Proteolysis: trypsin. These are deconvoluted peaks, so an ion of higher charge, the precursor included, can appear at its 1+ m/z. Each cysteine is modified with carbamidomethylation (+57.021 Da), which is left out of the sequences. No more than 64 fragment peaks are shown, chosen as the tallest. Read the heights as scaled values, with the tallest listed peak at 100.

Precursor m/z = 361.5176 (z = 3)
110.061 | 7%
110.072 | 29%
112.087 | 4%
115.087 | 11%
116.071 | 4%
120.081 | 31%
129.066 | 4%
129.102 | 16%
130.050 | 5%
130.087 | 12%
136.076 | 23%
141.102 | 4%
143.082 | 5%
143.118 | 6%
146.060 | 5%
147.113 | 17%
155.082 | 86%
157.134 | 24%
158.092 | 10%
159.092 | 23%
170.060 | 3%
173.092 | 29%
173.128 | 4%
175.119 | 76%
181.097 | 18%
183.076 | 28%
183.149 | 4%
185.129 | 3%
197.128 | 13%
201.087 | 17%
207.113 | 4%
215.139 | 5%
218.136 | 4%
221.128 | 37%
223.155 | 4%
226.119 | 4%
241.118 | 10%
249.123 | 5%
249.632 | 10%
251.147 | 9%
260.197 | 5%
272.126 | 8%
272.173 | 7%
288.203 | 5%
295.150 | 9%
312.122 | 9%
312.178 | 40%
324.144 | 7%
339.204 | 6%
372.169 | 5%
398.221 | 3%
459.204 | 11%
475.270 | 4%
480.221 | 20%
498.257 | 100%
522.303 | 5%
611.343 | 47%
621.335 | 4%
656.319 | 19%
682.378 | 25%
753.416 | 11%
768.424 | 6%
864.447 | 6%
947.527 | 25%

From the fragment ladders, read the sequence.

The precursor has m/z 361.5176 and charge 3+, which gives a neutral mass of 1081.531 Da.

y series, C-terminal residue first, counted from water plus a proton (19.018):
y1 175.119: +156.101 = R
y2 312.178: +137.059 = H
y3 498.257: +186.079 = W
y4 611.343: +113.086 = L/I
y5 682.378: +71.035 = A
y6 753.416: +71.038 = A
Taking the last y ion from MH+ leaves 329.12 = a gap that this step does not resolve

From these steps alone: <gap 329.12>AALWHR. L stands for leucine or isoleucine, which have the same mass.

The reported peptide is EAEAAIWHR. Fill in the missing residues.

Gap 329.12 -> EAE (329.122)
Whole peptide: calculated 1081.530 Da, measured 1081.531.

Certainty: 99%
Assigned peaks: {"immonium H": 110.07, "immonium R-NH3": 112.09, "internal AA-CO": 115.09, "internal AA": 143.08, "internal AI-CO": 157.13, "y1-NH3": 158.09, "immonium W": 159.09, "a2": 173.09, "y1": 175.12, "b2-H2O": 183.08, "internal AI": 185.13, "b2": 201.09, "y3-NH3++": 241.12, "y3++": 249.63, "internal AEA": 272.13, "y2-NH3": 295.15, "b3-H2O": 312.12, "y2": 312.18, "internal WH": 324.14, "y3": 498.26, "y4": 611.34, "y5": 682.38, "y6": 753.42, "y7-H2O": 864.45}